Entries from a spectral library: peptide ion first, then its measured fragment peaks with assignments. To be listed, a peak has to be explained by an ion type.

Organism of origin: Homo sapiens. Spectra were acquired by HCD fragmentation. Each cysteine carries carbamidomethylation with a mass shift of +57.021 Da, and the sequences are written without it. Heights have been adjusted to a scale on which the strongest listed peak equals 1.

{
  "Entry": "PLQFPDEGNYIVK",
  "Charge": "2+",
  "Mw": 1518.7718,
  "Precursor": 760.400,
  "msms": [[339.205, 1.00, "b3"], [1034.526, 0.98, "y9"], [183.151, 0.65, "a2"], [211.145, 0.40, "b2"], [1182.592, 0.37, "y10 isotope"], [1181.598, 0.30, "y10"], [486.274, 0.26, "b4"], [1293.625, 0.23, "y11-NH3 isotope"], [136.077, 0.18, "imm. Y"], [248.141, 0.17, "int. QF-CO"], [1292.627, 0.15, "y11-NH3"], [517.768, 0.14, "y9++"], [693.393, 0.09, "y6"], [676.257, 0.08, "int. PDEGNY"], [822.438, 0.08, "y7"], [246.183, 0.08, "y2"], [242.151, 0.08, "int. LQ"], [147.114, 0.07, "y1"], [276.134, 0.07, "int. QF"], [458.280, 0.06, "a4"], [646.826, 0.06, "y11-NH3++"], [937.459, 0.06, "y8"], [213.088, 0.05, "int. PD"], [120.083, 0.05, "imm. F"], [311.210, 0.05, "a3"], [129.103, 0.05, "y1-H2O"], [228.172, 0.04, "y2-H2O"], [185.094, 0.04, "int. PD-CO"], [130.088, 0.03, "y1-NH3"]]
}
Confidence: 0.99